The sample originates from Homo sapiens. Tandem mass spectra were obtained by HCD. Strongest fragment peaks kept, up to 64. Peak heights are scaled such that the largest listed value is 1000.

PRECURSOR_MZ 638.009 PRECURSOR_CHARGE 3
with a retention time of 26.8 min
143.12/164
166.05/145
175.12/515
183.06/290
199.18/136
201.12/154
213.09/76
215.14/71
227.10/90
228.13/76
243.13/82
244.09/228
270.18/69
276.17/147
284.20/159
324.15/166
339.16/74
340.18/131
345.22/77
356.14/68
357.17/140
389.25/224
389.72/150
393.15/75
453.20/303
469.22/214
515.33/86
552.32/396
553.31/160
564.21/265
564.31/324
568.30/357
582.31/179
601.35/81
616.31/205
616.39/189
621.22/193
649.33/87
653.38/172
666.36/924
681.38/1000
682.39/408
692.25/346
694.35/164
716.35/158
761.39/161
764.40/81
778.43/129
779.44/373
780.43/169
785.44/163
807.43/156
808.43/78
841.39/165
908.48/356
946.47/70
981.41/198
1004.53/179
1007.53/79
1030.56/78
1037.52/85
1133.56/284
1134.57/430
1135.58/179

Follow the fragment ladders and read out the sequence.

Precursor record: m/z 638.009 | charge 3+ | neutral mass 1911.005 Da.

y-ion series, C-terminus onward, starting at 19.018 (water plus a proton):
y1 175.12: +156.10 = R
y2 276.17: +101.05 = T
y3 389.25: +113.08 = L/I
y4 552.32: +163.07 = Y
y5 666.36: +114.04 = N
y6 779.44: +113.08 = L/I
y7 908.48: +129.04 = E
y8 1037.52: +129.04 = E
y9 1134.57: +97.05 = P
From the last y ion to the intact peptide (MH+): 777.44 = an unresolved gap

b-ion ladder, read starting at the N-terminus, from a single proton (1.007):
b? 582.31: +581.30 = an unresolved gap
b? 681.38: +99.07 = V
b? 778.43: +97.05 = P
b? 1004.53: +226.10 = perhaps E + P (order unknown)
b? 1133.56: +129.03 = E

Sequence with mass gaps: [gap 581.30]VPPEELNYLTR. L stands for leucine or isoleucine, which have the same mass.

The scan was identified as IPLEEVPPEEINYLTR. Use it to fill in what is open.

- IPLEE: calculated 581.306, observed 581.30
Its calculated mass is 1910.999 Da, and the precursor gives 1911.005.

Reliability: 0.99
Marked peaks: y1 at 175.12 | y2 at 276.17 | y3 at 389.25 | y4 at 552.32 | y5 at 666.36 | y6 at 779.44 | y7 at 908.48 | y8 at 1037.52 | y9 at 1134.57 | y10^2 at 616.31 | b5 at 582.31 | b6 at 681.38 | b7 at 778.43 | b9 at 1004.53 | b10 at 1133.56 | y5-17 at 649.33 | b5-18 at 564.31 | a6 at 653.38 | internal-LT at 215.14 | internal-PE at 227.10 | internal-IN at 228.13 | internal-LE at 243.13 | internal-PPE at 324.15 | internal-EIN-18 at 339.16 | internal-PLE at 340.18 | internal-PEE at 356.14 | internal-EIN at 357.17 | internal-PPEE at 453.20 | internal-PLEE at 469.22 | internal-PLEEV at 568.30